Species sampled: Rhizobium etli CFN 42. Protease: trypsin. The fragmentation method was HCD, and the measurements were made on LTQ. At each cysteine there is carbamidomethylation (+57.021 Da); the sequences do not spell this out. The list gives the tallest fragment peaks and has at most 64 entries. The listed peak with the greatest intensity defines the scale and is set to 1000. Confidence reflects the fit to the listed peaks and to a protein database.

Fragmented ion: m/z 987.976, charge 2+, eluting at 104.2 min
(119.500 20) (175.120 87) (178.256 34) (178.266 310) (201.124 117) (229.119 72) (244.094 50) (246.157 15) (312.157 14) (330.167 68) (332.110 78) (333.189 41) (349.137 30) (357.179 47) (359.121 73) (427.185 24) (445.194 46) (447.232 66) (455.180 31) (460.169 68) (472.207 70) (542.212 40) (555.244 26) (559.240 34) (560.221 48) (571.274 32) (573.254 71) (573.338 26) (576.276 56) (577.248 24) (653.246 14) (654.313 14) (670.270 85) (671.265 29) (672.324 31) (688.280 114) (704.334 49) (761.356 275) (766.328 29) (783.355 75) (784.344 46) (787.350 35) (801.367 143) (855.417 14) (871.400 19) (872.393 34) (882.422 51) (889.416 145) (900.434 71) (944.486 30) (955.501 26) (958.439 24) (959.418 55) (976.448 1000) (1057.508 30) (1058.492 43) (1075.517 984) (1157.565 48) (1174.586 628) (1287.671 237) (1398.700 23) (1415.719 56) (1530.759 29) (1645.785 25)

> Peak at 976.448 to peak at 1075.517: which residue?
Observed difference: 99.069. Matching residue: valine (V). Residue mass: 99.068.

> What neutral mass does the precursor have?
A neutral mass of 1973.937 Da follows from (m/z − 1.00728) × 2.

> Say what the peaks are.
175.120 y(1)
201.124 a(2)
229.119 b(2)
244.094 internal DQ
246.157 y(2)
312.157 b(3)-H2O
330.167 b(3)
332.110 internal TDD
333.189 y(3)
357.179 internal DQL
359.121 internal DDQ
427.185 b(4)-H2O
445.194 b(4)
447.232 y(4)
460.169 internal TDDQ
472.207 internal DDQL
542.212 b(5)-H2O
560.221 b(5)
576.276 y(5)
670.270 b(6)-H2O
688.280 b(6)
704.334 y(6)
761.356 y(7)
783.355 b(7)-H2O
784.344 b(7)-NH3
801.367 b(7)
871.400 y(8)-H2O
872.393 y(8)-NH3
882.422 b(8)-H2O
889.416 y(8)
900.434 b(8)
958.439 y(9)-H2O
959.418 y(9)-NH3
976.448 y(9)
1057.508 y(10)-H2O
1058.492 y(10)-NH3
1075.517 y(10)
1157.565 y(11)-NH3
1174.586 y(11)
1287.671 y(12)
1398.700 y(13)-NH3
1415.719 y(13)
1530.759 y(14)
1645.785 y(15)

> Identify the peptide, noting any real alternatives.
DLTDDQLVVSQGQENSAR
How sure: confident, 99%
Next best: -